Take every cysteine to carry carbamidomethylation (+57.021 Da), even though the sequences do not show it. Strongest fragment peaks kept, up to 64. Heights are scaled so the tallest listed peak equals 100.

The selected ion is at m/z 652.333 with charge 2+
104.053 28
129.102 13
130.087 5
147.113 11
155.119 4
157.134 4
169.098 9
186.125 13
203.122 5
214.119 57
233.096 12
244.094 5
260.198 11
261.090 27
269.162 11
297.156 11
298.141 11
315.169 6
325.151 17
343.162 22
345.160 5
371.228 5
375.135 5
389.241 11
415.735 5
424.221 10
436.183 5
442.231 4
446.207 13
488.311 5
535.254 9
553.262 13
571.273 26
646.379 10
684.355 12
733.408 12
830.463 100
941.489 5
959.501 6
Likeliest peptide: GGVMEPSGTVEIK
P(correct): 99%
Molecular formula: C55H94N14O20S
Calculated monoisotopic mass: 1302.6490 Da
Share of listed intensity explained: 73%
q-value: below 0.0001
Taxon: Toxoplasma gondii
Precursor neutral mass: 1302.651 Da
Peak assignments:
y1	147.113
y2	260.198
y3	389.241
y4	488.311
y6	646.379
y7	733.408
y8	830.463
y8 2+	415.735
y9	959.501
b3	214.119
b4	345.160
y1-H2O	129.102
y1-NH3	130.087
y3-H2O	371.228
y9-H2O	941.489
a3	186.125
internal-ME-CO	233.096
internal-ME	261.090
internal-PSGT	343.162
internal-PSGTV	442.231
internal-PSGTVE	571.273
imm(M)	104.053

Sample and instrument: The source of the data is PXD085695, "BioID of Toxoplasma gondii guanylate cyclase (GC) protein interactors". The sample is from Toxoplasma gondii RH. Sample details: strain: RH; material: tachyzoites (purified from human foreskin fibroblasts); treatment: biotin 160 µM; time: 18 h; medium: D10 medium on human foreskin fibroblasts; extract: streptavidin pull-down of biotinylated proteins, on-bead trypsin digest. Digestion protease: trypsin. Data were collected on Q Exactive.